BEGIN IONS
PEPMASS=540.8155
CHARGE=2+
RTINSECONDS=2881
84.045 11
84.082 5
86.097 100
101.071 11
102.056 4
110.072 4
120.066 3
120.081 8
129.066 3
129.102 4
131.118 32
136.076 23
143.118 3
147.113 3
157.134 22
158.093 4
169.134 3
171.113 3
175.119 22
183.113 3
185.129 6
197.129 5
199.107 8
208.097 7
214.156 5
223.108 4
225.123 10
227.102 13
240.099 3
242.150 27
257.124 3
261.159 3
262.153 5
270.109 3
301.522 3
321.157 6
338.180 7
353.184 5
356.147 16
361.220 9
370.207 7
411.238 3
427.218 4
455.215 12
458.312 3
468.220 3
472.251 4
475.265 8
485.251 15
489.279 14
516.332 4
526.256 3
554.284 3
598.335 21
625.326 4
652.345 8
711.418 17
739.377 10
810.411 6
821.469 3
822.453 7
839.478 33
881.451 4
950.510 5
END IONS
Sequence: LQQILFYR
Chance of being right: 0.99
Runners-up: none in contention
Modified residues: none
Calculated mass: 1079.6128 Da
Backbone bonds with an ion: 6 of 7
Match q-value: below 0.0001
Protein match: MerR family transcriptional regulator (OGH68_20370, A0ABY6ICW9)
Residues: 49-56
Protein's organism: Streptomyces peucetius
Order not shown by the fragments: L1-Q2
Peak annotations: 175.119 = y1 +R, 338.180 = y2 +Y, 485.251 = y3 +F, 598.335 = y4 +L, 711.418 = y5 +I, 839.478 = y6 +Q, 242.150 = b2 +LQ, 370.207 = b3 +Q, 158.093 = y1-NH3, 321.157 = y2-NH3, 468.220 = y3-NH3, 822.453 = y6-NH3, 950.510 = y7-NH3, 225.123 = b2-NH3, 353.184 = b3-NH3, 214.156 = a2, 257.124 = internal-QQ, 261.159 = internal-LF, 84.045 = imm(Q-NH3), 86.097 = imm(L/I), 101.071 = imm(Q), 120.081 = imm(F), 136.076 = imm(Y)

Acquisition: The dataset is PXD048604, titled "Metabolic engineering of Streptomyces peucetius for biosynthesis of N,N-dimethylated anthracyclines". organism=Streptomyces peucetius subsp. caesius. Cleavage enzyme: trypsin. Measured on Q Exactive HF (HCD).